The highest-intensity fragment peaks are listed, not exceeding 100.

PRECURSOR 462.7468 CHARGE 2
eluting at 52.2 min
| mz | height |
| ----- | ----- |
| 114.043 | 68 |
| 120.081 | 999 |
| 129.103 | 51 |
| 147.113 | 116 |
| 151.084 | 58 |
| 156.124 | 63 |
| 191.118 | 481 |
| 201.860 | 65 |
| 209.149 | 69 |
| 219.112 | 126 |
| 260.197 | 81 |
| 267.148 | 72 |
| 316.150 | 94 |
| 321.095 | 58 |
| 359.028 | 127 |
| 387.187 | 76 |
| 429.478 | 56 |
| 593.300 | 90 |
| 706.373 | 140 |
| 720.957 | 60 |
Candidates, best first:
1. AFLSDMIK (confidence 98%)
Elemental formula: C42H69N9O12S
Mass error: +0.4 ppm
Matched intensity: 74%
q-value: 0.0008
Protein match: Lipopolysaccharide-responsive and beige-like anchor protein (LRBA, P50851)
Location: 841-848
Taxon: Homo sapiens
Precursor neutral mass: 923.479 Da
Peak annotations: {"120.081": "immonium F", "191.118": "a2+", "706.373": "y6+", "219.112": "b2+", "147.113": "y1+", "316.150": "LSD internal", "593.300": "y5+", "260.197": "y2+", "129.103": "y1-H2O+"}

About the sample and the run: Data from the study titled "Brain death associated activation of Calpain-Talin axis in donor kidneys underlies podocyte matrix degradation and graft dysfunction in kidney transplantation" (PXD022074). Sample organism: Homo sapiens. Experimental condition: run type: fraction series; material: kidney cortex biopsy, pooled; fraction: gel slice 03. Proteolysis was carried out with trypsin. MS instrument: Q Exactive HF.